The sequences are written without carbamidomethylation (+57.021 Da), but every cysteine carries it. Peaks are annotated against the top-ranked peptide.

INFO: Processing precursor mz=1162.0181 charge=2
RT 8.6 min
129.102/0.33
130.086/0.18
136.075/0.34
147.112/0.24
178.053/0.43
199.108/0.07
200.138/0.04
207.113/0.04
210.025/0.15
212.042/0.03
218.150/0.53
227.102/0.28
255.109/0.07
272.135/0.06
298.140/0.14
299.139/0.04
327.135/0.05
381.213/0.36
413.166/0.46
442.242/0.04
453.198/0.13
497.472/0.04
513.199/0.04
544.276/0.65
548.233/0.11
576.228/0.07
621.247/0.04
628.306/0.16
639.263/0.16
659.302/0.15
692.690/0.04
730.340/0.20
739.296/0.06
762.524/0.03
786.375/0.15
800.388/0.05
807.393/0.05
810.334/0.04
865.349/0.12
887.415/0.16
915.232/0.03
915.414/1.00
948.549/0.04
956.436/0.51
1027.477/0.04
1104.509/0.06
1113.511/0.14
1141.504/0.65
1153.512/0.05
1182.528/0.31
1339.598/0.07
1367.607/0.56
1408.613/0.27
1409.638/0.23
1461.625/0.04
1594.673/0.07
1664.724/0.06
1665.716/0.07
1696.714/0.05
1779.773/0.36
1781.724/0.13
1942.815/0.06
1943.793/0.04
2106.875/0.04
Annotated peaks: 129.102 [y1-18], 130.086 [y1-17], 136.075 [imm. Y], 147.112 [y1], 199.108 [EP-28 internal], 200.138 [y2-18], 218.150 [y2], 227.102 [EP internal], 255.109 [b2-17], 272.135 [b2], 298.140 [AEP internal], 299.139 [YY-28 internal], 327.135 [YY internal], 381.213 [y3], 413.166 [PEAD internal], 442.242 [b4], 453.198 [EPEP internal], 513.199 [ADYY internal], 544.276 [y4], 576.228 [PEADY internal], 628.306 [b6], 639.263 [PEPEAD internal], 659.302 [y5], 730.340 [y6], 739.296 [PEADYY internal], 786.375 [b8], 887.415 [a9], 915.414 [b9], 956.436 [y8], 1104.509 [y20^2], 1113.511 [a11], 1141.504 [b11], 1153.512 [parent-17^2], 1182.528 [y10], 1367.607 [b13], 1408.613 [y12], 1664.724 [b16], 1665.716 [b16 iso1], 1779.773 [b17], 1942.815 [b18]
Match: DRVAGESAEPEPEPEADYYAK
Assignment confidence: firm
Lower-ranked matches: none close
Formula: C100H147N25O39
Monoisotopic mass: 2322.0288 Da
Error: -3.1 ppm
From protein: Transforming growth factor beta-1 proprotein (TGFB1, P01137)
Residues: 86-106
Organism: Homo sapiens
Neutral mass: 2322.022 Da

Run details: The sample originates from Homo sapiens. Experimental condition: material: recombinant latency-associated peptide of TGF-beta1; treatment: PAD2 citrullination. Digested with trypsin. Peptide fragmentation: HCD.